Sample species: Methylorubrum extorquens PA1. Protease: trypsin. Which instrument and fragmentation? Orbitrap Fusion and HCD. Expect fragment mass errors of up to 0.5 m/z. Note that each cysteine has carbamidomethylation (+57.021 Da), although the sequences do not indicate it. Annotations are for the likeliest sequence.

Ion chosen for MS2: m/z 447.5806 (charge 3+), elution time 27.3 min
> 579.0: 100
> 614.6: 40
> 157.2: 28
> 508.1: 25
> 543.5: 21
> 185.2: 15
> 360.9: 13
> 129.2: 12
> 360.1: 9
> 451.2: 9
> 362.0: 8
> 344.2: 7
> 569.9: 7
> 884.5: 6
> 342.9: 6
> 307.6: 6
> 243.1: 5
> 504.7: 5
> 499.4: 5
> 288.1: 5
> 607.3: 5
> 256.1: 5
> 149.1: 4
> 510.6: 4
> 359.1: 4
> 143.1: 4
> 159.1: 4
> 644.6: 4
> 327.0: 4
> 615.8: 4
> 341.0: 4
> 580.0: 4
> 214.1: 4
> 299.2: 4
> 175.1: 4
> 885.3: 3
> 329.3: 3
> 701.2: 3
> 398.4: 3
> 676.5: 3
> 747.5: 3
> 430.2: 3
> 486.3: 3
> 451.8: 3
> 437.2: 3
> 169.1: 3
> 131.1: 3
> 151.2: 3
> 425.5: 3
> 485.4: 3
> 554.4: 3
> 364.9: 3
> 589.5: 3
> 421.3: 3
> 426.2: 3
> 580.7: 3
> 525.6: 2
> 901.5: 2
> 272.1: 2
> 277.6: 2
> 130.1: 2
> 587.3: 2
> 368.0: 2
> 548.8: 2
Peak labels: y1 = 175.1 | y3 = 329.3 | y4 = 485.4 | y8 = 901.5 | y8²⁺ = 451.2 | y9²⁺ = 508.1 | y10²⁺ = 543.5 | y11²⁺ = 579.0 | b2 = 185.2 | a2 or y1-H2O = 157.2 | y5 or y12²⁺ = 614.6
Hits:
1. LAAALSAEERGPR 99%
Mods: none | Explained intensity: 53%